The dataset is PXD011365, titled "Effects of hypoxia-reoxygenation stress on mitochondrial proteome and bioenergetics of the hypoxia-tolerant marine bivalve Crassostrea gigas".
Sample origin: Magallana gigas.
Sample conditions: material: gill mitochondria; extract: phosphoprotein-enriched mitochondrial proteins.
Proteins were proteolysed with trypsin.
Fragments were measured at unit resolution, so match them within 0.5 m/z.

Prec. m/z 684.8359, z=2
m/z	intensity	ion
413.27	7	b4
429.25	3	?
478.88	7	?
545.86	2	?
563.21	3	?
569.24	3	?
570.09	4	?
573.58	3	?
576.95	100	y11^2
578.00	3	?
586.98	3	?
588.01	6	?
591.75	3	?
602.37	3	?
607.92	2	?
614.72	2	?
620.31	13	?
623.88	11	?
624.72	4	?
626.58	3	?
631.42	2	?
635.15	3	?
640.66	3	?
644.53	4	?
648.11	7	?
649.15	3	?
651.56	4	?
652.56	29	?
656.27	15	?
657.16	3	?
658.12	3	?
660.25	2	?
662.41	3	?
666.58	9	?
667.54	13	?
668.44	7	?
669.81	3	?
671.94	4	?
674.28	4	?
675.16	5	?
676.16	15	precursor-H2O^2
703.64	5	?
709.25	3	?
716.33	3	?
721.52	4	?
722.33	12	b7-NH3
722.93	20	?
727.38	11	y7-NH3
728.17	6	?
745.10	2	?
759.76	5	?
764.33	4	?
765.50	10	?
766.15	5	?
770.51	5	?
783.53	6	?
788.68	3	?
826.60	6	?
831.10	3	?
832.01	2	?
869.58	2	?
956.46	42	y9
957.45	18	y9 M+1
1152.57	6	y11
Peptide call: SEPVPDNTDAPVK - 0.60
Precursor neutral mass: 1367.657 Da